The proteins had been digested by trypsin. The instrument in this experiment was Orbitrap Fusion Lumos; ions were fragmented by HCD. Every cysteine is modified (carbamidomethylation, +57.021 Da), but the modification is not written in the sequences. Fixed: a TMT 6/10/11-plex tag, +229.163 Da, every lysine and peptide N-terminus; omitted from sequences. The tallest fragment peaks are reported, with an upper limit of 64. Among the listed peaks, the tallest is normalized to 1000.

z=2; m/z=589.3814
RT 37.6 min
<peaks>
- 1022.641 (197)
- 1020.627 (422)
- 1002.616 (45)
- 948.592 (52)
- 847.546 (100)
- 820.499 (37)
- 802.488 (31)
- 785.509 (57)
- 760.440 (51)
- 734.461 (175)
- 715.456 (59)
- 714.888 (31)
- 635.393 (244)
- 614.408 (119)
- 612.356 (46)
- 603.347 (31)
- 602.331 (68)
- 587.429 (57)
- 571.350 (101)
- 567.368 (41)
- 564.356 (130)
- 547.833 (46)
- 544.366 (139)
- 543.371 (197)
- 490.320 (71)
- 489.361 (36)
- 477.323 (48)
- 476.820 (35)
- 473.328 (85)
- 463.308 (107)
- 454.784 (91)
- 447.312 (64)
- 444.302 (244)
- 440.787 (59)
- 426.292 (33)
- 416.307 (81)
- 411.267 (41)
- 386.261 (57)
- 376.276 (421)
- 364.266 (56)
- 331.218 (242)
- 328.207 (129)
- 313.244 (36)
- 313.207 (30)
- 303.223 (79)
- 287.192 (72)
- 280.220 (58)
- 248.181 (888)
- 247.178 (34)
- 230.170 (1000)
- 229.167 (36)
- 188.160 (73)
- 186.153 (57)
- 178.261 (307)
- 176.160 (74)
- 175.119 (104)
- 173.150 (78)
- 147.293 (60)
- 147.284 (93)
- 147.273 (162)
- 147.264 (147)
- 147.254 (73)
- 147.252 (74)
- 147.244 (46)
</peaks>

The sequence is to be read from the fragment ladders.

A precursor at m/z 589.3814 with charge 2+ means a neutral mass of 1176.748 Da.

y series (read from the C-terminus; start 19.018, water plus a proton):
y1 376.276: +357.258 = K(+229.16)
y2 463.308: +87.032 = S
y3 564.356: +101.048 = T
y4 635.393: +71.037 = A
y5 734.461: +99.068 = V
y6 847.546: +113.085 = L/I
End of the y ladder to MH+: 330.21 = T with the terminal +229.16

Series: b; read from: N-terminus; start: a proton (1.007):
b1 331.218: +330.211 = T with the terminal +229.16
b2 444.302: +113.084 = L/I
b3 543.371: +99.069 = V
b4 614.408: +71.037 = A
b5 715.456: +101.048 = T
b6 802.488: +87.032 = S
Interval from the last b ion to the full peptide (MH+ less H2O): 357.26 = K(+229.16)

The peptide in the match is TIVATSK, at 1176.748 Da by calculation. The mass differences alone cannot distinguish L from I.

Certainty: near certain
Fragment ions:
m/z 230.170: intact tag
m/z 303.223: a1
m/z 331.218: b1
m/z 376.276: y1
m/z 416.307: a2
m/z 426.292: b2-18
m/z 444.302: b2
m/z 463.308: y2
m/z 543.371: b3
m/z 564.356: y3
m/z 614.408: b4
m/z 635.393: y4
m/z 715.456: b5
m/z 734.461: y5
m/z 802.488: b6
m/z 847.546: y6